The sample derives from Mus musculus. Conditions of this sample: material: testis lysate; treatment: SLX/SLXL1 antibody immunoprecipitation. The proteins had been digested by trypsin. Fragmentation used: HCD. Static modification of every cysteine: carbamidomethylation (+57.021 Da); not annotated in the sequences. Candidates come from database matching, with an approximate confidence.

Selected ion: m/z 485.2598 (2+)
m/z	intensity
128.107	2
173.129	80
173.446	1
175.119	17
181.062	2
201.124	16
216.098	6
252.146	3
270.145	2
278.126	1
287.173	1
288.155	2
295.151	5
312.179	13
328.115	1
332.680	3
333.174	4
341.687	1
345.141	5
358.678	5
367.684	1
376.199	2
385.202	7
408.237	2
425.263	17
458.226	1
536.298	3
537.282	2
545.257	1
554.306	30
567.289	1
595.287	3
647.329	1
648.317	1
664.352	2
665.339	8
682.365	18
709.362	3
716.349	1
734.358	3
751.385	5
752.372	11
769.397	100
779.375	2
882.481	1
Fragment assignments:
m/z 175.119: y1
m/z 312.179: y2
m/z 425.263: y3
m/z 554.306: y4
m/z 682.365: y5
m/z 341.687: y5(2+)
m/z 769.397: y6
m/z 385.202: y6(2+)
m/z 882.481: y7
m/z 201.124: b2
m/z 288.155: b3
m/z 545.257: b5
m/z 295.151: y2-17
m/z 408.237: y3-17
m/z 536.298: y4-18
m/z 537.282: y4-17
m/z 664.352: y5-18
m/z 665.339: y5-17
m/z 332.680: y5-18(2+)
m/z 333.174: y5-17(2+)
m/z 751.385: y6-18
m/z 752.372: y6-17
m/z 376.199: y6-18(2+)
m/z 270.145: b3-18
m/z 173.129: a2
m/z 216.098: SQ internal
m/z 345.141: SQE internal
m/z 458.226: LSQE internal
Sequence: SLSQEIHR
How sure: 99%
Formula: C40H68N14O14
Calculated mass: 968.5039 Da
Explained intensity: 92%
Protein match: Tudor domain-containing protein 6 (Tdrd6, P61407)
Location: 270-277
Measured neutral mass: 968.505 Da